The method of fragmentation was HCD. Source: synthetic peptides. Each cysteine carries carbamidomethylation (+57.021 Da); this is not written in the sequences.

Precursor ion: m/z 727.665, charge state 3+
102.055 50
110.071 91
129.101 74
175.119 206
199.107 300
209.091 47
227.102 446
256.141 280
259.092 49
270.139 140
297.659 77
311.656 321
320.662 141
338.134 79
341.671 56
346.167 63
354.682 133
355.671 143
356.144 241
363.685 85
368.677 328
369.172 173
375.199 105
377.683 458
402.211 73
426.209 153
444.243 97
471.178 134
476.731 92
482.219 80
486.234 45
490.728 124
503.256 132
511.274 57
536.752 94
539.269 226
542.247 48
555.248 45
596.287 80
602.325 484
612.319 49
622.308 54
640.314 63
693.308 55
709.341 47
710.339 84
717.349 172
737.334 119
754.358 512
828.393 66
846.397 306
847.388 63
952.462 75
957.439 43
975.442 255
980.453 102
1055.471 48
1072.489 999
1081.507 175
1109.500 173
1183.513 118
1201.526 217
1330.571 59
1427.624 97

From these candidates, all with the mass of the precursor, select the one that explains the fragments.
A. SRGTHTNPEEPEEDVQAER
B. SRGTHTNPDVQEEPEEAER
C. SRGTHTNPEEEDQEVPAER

SRGTHTNPEEPEEDVQAER (A). Counting the matched b and y ions gives 24 for A, 12 for B and 19 for C.

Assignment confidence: 99%
Fragment matches: {"1072.489": "y9", "754.358": "b7", "602.325": "y5", "377.683": "b7++", "227.102": "internal-PE", "368.677": "b7-H2O++", "311.656": "b6-H2O++", "846.397": "y7", "199.107": "internal-PE-CO", "975.442": "y8", "356.144": "internal-PEE", "539.269": "b5", "1201.526": "y10", "175.119": "y1", "1081.507": "a10", "369.172": "b7-NH3++", "1109.500": "b10", "717.349": "y6", "426.209": "b8++", "320.662": "b6++", "270.139": "b5++", "503.256": "y4", "490.728": "b9++", "737.334": "b7-NH3", "1183.513": "y10-H2O", "375.199": "y3", "980.453": "b9", "1427.624": "y12", "536.752": "y9++", "110.071": "imm H", "482.219": "b9-NH3++", "338.134": "internal-PEE-H2O", "952.462": "a9", "402.211": "b4", "828.393": "y7-H2O", "640.314": "b6", "1330.571": "y11", "511.274": "a5", "622.308": "b6-H2O", "102.055": "imm E", "259.092": "internal-EE", "612.319": "a6", "1055.471": "y9-NH3", "209.091": "internal-PE-H2O", "555.248": "b10++", "486.234": "y4-NH3", "957.439": "y8-H2O"}